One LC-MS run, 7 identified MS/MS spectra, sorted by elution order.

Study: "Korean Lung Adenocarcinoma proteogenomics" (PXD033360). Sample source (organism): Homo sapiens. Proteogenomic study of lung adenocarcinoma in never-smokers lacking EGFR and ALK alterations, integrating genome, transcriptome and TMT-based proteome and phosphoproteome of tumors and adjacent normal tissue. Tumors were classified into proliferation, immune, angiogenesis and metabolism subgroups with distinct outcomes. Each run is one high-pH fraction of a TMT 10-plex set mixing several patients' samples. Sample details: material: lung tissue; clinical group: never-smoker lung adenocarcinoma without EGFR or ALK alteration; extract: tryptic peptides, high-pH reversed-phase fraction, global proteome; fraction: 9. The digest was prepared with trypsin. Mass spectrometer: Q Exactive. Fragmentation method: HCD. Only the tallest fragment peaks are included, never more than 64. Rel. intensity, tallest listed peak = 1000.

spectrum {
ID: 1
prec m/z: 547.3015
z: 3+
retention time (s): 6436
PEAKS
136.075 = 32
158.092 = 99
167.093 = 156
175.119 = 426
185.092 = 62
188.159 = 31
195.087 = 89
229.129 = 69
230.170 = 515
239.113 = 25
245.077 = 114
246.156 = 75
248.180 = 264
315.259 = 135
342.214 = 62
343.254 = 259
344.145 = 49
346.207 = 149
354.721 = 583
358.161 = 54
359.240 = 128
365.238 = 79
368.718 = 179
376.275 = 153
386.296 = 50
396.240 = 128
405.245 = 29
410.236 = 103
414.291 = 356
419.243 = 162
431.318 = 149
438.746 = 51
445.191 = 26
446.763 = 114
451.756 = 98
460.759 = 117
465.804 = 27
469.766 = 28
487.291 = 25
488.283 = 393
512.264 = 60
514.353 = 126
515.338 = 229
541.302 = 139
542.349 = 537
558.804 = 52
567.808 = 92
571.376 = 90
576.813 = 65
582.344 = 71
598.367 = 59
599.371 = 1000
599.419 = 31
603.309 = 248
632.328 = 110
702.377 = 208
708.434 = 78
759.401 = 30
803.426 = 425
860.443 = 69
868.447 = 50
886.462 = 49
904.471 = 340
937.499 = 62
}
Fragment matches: y1-17 (158.092), GH-28 internal (167.093), y1 (175.119), GH internal (195.087), y2-17 (229.129), tag ion (230.170), HT internal (239.113), DE internal (245.077), y2 (246.156), a1 (315.259), y3-17 (342.214), b1 (343.254), VDE internal (344.145), DEL internal (358.161), y3 (359.240), b5^2 (368.718), a2 (386.296), b6-18^2 (410.236), b2 (414.291), b6^2 (419.243), TVDE internal (445.191), b7-18^2 (460.759), b7^2 (469.766), y4 (488.283), y9-18^2 (512.264), a3 (514.353), p-18^3 (541.302), b3 (542.349), b9-18^2 (567.808), a4 (571.376), b9^2 (576.813), b4-17 (582.344), b4 (599.371), y5 (603.309), b10-18^2 (632.328), y6 (702.377), y7 (803.426), y8-18 (886.462), y8 (904.471)
Candidates, best first:
- [+229.1629]-LAQGHTTVDELAR [0.99]
Modifications: a TMT 6/10/11-plex tag on the N-terminus
Cleavages seen: 12 of 12

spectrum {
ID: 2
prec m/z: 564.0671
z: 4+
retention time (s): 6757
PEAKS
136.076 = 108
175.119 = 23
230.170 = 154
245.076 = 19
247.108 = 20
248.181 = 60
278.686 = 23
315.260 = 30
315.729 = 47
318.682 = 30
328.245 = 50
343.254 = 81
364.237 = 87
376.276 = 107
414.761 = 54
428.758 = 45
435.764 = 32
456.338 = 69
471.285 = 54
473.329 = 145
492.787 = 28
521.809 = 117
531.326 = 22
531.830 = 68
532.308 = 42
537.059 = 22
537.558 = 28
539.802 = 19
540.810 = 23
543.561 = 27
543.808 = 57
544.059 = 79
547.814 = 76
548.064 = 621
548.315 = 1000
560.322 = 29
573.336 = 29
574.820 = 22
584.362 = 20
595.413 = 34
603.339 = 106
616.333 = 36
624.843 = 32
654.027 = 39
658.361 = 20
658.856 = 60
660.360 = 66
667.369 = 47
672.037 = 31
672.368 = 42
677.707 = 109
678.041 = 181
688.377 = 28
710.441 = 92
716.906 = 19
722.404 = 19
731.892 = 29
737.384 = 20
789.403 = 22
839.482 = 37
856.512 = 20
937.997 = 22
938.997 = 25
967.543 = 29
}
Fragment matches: Y immonium (136.076), tag ion (230.170), a1 (315.260), b1 (343.254), b4^2 (364.237), y1 (376.276), b5^2 (428.758), b2 (456.338), y2 (473.329), b6^2 (492.787), p-64^4 (548.064), p-64^4 13C (548.315), b3-17 (595.413), y3-17 (603.339), b8-17^2 (616.333), b8^2 (624.843), b9^2 (660.360), b4-17 (710.441), b10^2 (716.906), b5-17 (839.482), b5 (856.512), b6-17 (967.543)
Candidates, best first:
- [+229.1629]-IIRDEQYTALSNM[+15.9949]PK[+229.1629] [0.90]
Modifications: a TMT 6/10/11-plex tag on the N-terminus, oxidation on M13 and a TMT 6/10/11-plex tag on K15
Cleavages seen: 10 of 14

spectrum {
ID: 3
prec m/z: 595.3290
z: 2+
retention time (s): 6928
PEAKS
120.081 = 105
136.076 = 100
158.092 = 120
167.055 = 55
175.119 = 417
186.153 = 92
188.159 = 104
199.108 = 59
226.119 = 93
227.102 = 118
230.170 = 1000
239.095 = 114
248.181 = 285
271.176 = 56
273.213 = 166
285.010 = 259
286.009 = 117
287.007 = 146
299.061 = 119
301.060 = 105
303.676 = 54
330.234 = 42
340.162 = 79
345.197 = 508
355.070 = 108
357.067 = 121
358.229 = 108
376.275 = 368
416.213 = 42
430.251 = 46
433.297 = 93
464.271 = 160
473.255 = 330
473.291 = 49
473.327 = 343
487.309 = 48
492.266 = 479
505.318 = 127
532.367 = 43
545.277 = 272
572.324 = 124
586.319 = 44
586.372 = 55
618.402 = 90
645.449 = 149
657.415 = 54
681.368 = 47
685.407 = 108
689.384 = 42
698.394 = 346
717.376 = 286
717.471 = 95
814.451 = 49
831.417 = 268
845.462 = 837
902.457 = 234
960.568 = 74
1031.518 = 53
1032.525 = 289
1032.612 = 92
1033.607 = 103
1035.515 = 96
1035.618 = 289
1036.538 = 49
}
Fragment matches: F immonium (120.081), y1-17 (158.092), y1 (175.119), tag ion (230.170), y2-17 (271.176), PQN internal (340.162), b1 (345.197), a2 (464.271), b2 (492.266), p-18^2 (586.319), y6-17 (681.368), a4 (689.384), y6 (698.394), b4 (717.376), b5 (831.417), y7 (845.462), b6 (902.457)
Candidates, best first:
- [+229.1629]-DFPQNAIR [0.99]
Modifications: a TMT 6/10/11-plex tag on the N-terminus
Cleavages seen: 6 of 7

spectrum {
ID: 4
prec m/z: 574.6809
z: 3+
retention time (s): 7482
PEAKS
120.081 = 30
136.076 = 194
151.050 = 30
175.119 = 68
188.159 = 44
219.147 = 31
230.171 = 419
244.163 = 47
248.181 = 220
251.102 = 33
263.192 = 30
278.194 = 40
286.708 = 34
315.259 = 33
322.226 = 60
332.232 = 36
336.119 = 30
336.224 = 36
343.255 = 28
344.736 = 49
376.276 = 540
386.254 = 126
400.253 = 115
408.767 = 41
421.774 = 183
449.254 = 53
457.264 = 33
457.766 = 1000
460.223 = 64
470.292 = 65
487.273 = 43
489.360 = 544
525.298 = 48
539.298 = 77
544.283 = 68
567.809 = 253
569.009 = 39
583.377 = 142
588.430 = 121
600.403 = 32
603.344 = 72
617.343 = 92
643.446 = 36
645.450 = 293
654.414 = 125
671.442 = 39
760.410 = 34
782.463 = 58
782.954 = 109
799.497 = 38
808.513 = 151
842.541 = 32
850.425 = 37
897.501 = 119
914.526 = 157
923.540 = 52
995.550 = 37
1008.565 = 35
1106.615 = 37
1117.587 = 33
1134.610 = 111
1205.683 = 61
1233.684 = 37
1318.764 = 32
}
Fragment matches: Y immonium (136.076), tag ion (230.171), b2^2 (244.163), DYG internal (336.119), b4^2 (336.224), y1 (376.276), b5^2 (400.253), b6-17^2 (449.254), b6^2 (457.766), b2-17 (470.292), y2 (489.360), b7^2 (539.298), b8^2 (567.809), p-17^3 (569.009), b3-17 (583.377), y3 (588.430), b3 (600.403), b9^2 (617.343), a4 (643.446), y4 (645.450), b4-17 (654.414), b4 (671.442), b5 (799.497), y5 (808.513), b6-17 (897.501), b6 (914.526), y6 (923.540), a8 (1106.615), b8-17 (1117.587), b8 (1134.610), a9 (1205.683), b9 (1233.684), y10-18 (1318.764)
Candidates, best first:
- [+229.1629]-RTIAQDYGVLK[+229.1629] [0.99]
Modifications: a TMT 6/10/11-plex tag on the N-terminus and a TMT 6/10/11-plex tag on K11
Cleavages seen: 9 of 10

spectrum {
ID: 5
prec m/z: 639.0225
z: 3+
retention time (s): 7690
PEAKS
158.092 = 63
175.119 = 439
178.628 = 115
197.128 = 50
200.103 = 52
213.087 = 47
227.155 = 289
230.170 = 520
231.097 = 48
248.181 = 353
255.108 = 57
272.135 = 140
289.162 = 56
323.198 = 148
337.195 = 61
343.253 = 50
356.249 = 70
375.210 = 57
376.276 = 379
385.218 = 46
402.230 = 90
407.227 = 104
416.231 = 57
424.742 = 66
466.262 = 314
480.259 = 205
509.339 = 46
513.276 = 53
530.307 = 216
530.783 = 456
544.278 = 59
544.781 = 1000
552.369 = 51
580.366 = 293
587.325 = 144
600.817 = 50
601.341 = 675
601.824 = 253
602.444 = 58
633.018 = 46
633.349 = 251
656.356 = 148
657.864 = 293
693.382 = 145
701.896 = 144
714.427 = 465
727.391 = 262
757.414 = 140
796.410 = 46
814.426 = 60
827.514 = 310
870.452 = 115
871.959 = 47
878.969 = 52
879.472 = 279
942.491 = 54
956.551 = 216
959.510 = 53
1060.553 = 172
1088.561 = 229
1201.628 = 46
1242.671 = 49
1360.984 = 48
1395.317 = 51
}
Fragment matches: y1-17 (158.092), y1 (175.119), AQ internal (200.103), tag ion (230.170), y2-17 (272.135), y2 (289.162), b4^2 (337.195), y3-17 (385.218), b6-18^2 (407.227), b6^2 (416.231), b7^2 (480.259), y4-17 (513.276), y4 (530.307), b8^2 (544.781), y5 (601.341), p-18^3 (633.018), p-17^3 (633.349), b4-17 (656.356), b10^2 (657.864), b11^2 (693.382), y6 (714.427), b5-17 (727.391), b12^2 (757.414), b6-17 (814.426), y7 (827.514), b7-17 (942.491), y8 (956.551), b7 (959.510), a8 (1060.553), b8 (1088.561), b9 (1201.628), y11 (1242.671)
Candidates, best first:
- [+229.1629]-SRAEASQELLAQLNR [0.99]
Modifications: a TMT 6/10/11-plex tag on the N-terminus
Cleavages seen: 10 of 14

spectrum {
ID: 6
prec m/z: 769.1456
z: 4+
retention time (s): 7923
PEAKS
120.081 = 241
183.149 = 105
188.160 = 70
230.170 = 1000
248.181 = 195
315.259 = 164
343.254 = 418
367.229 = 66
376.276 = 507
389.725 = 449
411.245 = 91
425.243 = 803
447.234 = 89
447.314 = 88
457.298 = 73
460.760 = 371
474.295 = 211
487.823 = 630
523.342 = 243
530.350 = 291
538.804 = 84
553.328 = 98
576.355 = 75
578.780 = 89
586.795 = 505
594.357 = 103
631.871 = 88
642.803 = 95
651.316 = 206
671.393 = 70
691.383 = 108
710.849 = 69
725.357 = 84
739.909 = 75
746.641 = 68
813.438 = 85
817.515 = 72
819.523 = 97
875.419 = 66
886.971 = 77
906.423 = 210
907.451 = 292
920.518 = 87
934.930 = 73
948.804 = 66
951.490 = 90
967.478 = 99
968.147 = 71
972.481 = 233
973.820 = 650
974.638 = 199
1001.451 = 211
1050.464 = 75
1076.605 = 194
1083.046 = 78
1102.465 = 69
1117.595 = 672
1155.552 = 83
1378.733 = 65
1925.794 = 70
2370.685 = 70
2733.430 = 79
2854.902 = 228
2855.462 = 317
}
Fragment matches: F immonium (120.081), tag ion (230.170), a1 (315.259), b1 (343.254), y1 (376.276), b5-17^2 (447.234), b2 (457.298), y5^2 (487.823), y6^2 (523.342), b7^2 (586.795), b3 (594.357), y8^2 (631.871), b8-17^2 (642.803), b8^2 (651.316), y10^2 (739.909), y11^2 (813.438), y12^2 (886.971), b12^2 (906.423), b13^2 (934.930), y13^2 (951.490), y5 (974.638), b15^2 (1050.464), b7-17 (1155.552)
Candidates, best first:
- [+229.1629]-INHC[+57.0215]RFDEFFSEGC[+57.0215]APGSK[+229.1629]K[+229.1629] [0.99]
Modifications: a TMT 6/10/11-plex tag on the N-terminus, carbamidomethylation on C4, carbamidomethylation on C14, a TMT 6/10/11-plex tag on K19 and a TMT 6/10/11-plex tag on K20
Cleavages seen: 12 of 19

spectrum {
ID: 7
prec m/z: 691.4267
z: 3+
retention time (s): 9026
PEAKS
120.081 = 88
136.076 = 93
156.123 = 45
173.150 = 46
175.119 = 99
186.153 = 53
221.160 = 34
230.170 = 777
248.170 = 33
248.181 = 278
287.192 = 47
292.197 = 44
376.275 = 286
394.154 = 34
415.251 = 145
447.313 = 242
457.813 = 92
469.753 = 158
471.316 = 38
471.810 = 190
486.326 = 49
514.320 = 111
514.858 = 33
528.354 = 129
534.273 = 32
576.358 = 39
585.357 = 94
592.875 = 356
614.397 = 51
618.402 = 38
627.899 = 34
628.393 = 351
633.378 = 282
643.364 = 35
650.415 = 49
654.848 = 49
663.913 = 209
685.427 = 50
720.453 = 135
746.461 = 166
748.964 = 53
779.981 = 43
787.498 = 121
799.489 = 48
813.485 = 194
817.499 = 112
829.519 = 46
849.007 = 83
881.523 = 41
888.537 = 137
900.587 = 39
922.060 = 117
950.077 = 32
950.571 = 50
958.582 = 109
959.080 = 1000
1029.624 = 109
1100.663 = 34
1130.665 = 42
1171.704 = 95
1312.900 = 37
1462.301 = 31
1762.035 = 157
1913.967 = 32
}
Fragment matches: tag ion (230.170), b1 (287.192), y1 (376.275), b2 (415.251), y2 (447.313), b5^2 (471.810), a3 (486.326), b3 (514.320), b6^2 (528.354), y3 (576.358), b4 (585.357), b7^2 (592.875), b8^2 (628.393), y4 (633.378), b9^2 (663.913), p-18^3 (685.427), b10^2 (720.453), y5 (746.461), b11^2 (748.964), y11^2 (779.981), y6-18 (799.489), b12^2 (813.485), y6 (817.499), y12^2 (829.519), b13^2 (849.007), y7 (888.537), y9 (1130.665)
Candidates, best first:
- [+229.1629]-GQVAK[+229.1629]LEAALGEAK[+229.1629] [0.99]
Modifications: a TMT 6/10/11-plex tag on the N-terminus, a TMT 6/10/11-plex tag on K5 and a TMT 6/10/11-plex tag on K14
Cleavages seen: 13 of 13